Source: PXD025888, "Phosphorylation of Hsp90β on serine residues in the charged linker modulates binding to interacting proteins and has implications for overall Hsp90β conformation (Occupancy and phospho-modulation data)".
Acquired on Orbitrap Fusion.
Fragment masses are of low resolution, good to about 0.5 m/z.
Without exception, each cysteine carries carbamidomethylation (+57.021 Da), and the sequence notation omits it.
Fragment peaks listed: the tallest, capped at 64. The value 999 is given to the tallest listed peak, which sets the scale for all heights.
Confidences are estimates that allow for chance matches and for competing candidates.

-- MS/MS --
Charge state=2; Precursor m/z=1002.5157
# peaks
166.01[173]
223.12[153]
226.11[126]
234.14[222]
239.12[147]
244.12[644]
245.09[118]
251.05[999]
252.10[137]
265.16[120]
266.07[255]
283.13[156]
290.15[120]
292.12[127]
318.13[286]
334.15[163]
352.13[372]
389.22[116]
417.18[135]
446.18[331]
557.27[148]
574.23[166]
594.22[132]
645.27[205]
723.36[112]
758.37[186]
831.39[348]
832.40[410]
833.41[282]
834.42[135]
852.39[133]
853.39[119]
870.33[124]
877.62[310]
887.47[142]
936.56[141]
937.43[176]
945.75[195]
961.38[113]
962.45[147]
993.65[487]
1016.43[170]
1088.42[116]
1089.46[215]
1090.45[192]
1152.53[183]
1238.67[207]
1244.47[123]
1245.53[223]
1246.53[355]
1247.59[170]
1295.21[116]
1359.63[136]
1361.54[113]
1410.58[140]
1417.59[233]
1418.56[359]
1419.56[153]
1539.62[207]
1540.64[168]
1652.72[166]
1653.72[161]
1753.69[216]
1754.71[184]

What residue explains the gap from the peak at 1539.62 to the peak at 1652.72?
The two peaks differ by 113.10; this matches leucine or isoleucine (L/I), residue mass 113.08.

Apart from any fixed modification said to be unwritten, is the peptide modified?
Yes. Modification(s): a heavy SILAC label on K8 and a heavy SILAC label on K16.

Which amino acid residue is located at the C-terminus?
Lysine [K].

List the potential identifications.
LHTLEEEK(+8)EELAQYQK(+8) 99%

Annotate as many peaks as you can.
223.12 is a2, 251.05 is b2, 265.16 is y2-18, 266.07 is y2-17, 283.13 is y2, 334.15 is b3-18, 352.13 is b3, 446.18 is y3, 557.27 is y4-17, 574.23 is y4, 594.22 is b5, 645.27 is y5, 723.36 is b6, 758.37 is y6, 852.39 is b7, 870.33 is y7-17, 877.62 is y14^2+, 887.47 is y7, 993.65 is prec-18^2+, 1016.43 is y8, 1089.46 is a9, 1152.53 is y9, 1246.53 is b10, 1247.59 is b10 isotope, 1359.63 is b11, 1410.58 is y11, 1539.62 is y12, 1540.64 is y12 isotope, 1652.72 is y13, 1653.72 is y13 isotope, 1753.69 is y14, 1754.71 is y14 isotope

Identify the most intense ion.
Assignment for m/z 251.05: b2, i.e. the first 2 residues (LH), charge 1+.